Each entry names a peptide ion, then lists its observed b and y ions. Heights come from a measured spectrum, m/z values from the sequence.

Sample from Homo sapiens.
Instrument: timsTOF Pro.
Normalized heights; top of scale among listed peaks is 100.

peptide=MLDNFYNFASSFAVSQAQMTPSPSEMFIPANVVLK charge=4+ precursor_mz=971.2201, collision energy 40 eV
> 427.279 10 "y8++",
> 474.202 100 "b4+",
> 621.270 48 "b5+",
> 643.414 81 "y6+",
> 722.897 68 "y13++",
> 740.466 65 "y7+",
> 814.939 76 "y15++",
> 853.551 11 "y8+",
> 1203.514 76 "b10+",
> 1508.651 44 "b13+"

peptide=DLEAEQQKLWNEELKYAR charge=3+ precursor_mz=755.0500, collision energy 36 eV
> 229.118 45 "b2+",
> 358.161 46 "b3+",
> 390.224 6 "y6++",
> 409.219 63 "y3+",
> 429.198 41 "b4+",
> 511.767 11 "y8++",
> 537.314 41 "y4+",
> 604.807 63 "y9++",
> 650.398 54 "y5+",
> 678.333 55 "b11++",
> 686.299 32 "b6+",
> 725.396 59 "y11++",
> 779.441 47 "y6+",
> 789.425 75 "y12++",
> 814.358 30 "b7+",
> 853.455 100 "y13++",
> 908.484 40 "y7+",
> 917.976 39 "y14++",
> 942.453 48 "b8+",
> 953.495 51 "y15++",
> 1009.497 35 "b16++",
> 1018.016 37 "y16++",
> 1022.527 31 "y8+",
> 1055.537 18 "b9+",
> 1208.606 32 "y9+",
> 1321.690 33 "y10+"

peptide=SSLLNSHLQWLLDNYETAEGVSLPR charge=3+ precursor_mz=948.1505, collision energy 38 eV
> 272.172 100 "y2+",
> 385.256 16 "y3+",
> 401.239 49 "b4+",
> 465.256 65 "y9++",
> 472.288 68 "y4+",
> 515.282 16 "b5+",
> 529.777 60 "y10++",
> 571.356 52 "y5+",
> 628.378 96 "y6+",
> 640.343 49 "b11++",
> 696.885 82 "b12++",
> 754.399 59 "b13++",
> 757.420 55 "y7+",
> 782.386 45 "y14++",
> 811.420 38 "b14++",
> 828.457 6 "y8+",
> 852.457 22 "b8+",
> 892.952 70 "b15++",
> 929.505 52 "y9+",
> 931.968 47 "y16++",
> 957.473 46 "b16++",
> 980.516 36 "b9+",
> 1058.548 13 "y10+",
> 1221.606 21 "y21++",
> 1221.611 36 "y11+",
> 1392.763 22 "b12+",
> 1450.681 25 "y13+"

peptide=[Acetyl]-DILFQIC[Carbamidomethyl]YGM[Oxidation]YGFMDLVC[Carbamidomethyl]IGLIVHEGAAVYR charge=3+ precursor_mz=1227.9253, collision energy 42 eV
> 383.198 65 "y7++",
> 531.281 78 "b4+",
> 779.414 73 "y14++",
> 902.448 100 "y8+",
> 1001.516 85 "y9+",
> 1227.684 84 "y11+"

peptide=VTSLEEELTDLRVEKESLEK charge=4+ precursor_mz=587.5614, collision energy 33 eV
> 476.271 60 "y4+",
> 559.314 39 "y9++",
> 605.314 44 "y5+",
> 615.856 40 "y10++",
> 673.370 56 "y11++",
> 723.894 45 "y12++",
> 780.436 51 "y13++",
> 788.367 35 "b7+",
> 844.957 77 "y14++",
> 901.451 51 "b8+",
> 909.478 67 "y15++",
> 974.000 100 "y16++",
> 1030.542 4 "y17++",
> 1074.057 23 "y18++"

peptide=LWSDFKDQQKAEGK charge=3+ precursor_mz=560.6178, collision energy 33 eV
> 333.177 50 "y3+",
> 404.214 100 "y4+",
> 502.230 22 "b4+",
> 516.278 88 "y9++",
> 532.309 97 "y5+",
> 660.367 73 "y6+",
> 690.841 98 "y12++",
> 783.881 96 "y13++",
> 788.426 67 "y7+",
> 903.453 52 "y8+",
> 1031.548 80 "y9+"

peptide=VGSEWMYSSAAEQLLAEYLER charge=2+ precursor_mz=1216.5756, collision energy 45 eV
> 417.246 51 "y3+",
> 559.251 60 "b5+",
> 580.309 69 "y4+",
> 690.292 56 "b6+",
> 709.352 88 "y5+",
> 780.389 55 "y6+",
> 853.355 70 "b7+",
> 893.473 50 "y7+",
> 1027.419 61 "b9+",
> 1134.615 100 "y9+",
> 1169.493 47 "b11+",
> 1334.695 54 "y11+"

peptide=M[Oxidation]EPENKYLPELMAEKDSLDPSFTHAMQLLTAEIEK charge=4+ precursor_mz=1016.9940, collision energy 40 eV
> 518.282 52 "y4+",
> 589.319 94 "y5+",
> 617.224 64 "b5+",
> 680.826 100 "b11++",
> 690.367 60 "y6+",
> 692.369 48 "y12++",
> 745.319 52 "b6+",
> 908.382 48 "b7+",
> 908.469 79 "y16++",
> 1021.466 36 "b8+",
> 1044.594 76 "y9+",
> 1066.041 19 "y19++",
> 1068.005 73 "b18++",
> 1175.634 42 "y10+",
> 1246.671 46 "y11+"

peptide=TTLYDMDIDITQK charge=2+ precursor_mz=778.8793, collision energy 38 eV
> 376.219 100 "y3+",
> 479.250 70 "b4+",
> 489.303 100 "y4+",
> 594.277 74 "b5+",
> 604.330 75 "y5+",
> 717.414 62 "y6+",
> 832.441 85 "y7+",
> 963.482 46 "y8+",
> 1078.509 42 "y9+",
> 1241.572 63 "y10+",
> 1354.656 10 "y11+"

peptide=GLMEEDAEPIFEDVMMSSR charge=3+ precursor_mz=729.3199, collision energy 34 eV
> 349.183 12 "y3+",
> 413.183 47 "y7++",
> 480.223 100 "y4+",
> 611.264 62 "y5+",
> 656.307 70 "y11++",
> 675.265 71 "b6+",
> 710.332 68 "y6+",
> 825.359 46 "y7+",
> 875.345 48 "b8+",
> 954.402 58 "y8+",
> 1085.482 25 "b10+",
> 1101.470 38 "y9+",
> 1311.607 65 "y11+"